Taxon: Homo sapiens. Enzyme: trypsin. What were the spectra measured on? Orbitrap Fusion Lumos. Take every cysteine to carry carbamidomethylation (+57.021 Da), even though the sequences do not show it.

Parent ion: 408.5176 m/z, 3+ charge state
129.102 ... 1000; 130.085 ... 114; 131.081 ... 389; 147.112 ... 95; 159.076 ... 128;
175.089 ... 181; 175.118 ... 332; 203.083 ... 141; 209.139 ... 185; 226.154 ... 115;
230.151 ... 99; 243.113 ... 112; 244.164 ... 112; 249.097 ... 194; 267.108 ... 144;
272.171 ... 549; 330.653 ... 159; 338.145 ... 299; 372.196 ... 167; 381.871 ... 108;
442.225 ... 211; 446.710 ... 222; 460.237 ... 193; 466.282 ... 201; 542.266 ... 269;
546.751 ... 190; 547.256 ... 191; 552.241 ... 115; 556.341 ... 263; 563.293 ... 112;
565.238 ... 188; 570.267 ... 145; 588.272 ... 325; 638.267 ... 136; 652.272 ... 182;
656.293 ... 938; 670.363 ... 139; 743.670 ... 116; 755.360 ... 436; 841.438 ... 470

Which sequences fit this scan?
MAEHVSCHPR (prob. 99%)

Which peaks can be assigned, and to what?
y1 at 175.118; y2 at 272.171; y5 at 656.293; y6 at 755.360; y7^2 at 446.710; y9^2 at 546.751; b2 at 203.083; y4-NH3 at 552.241; a2 at 175.089; AEH internal at 338.145; y9^2 13C at 547.256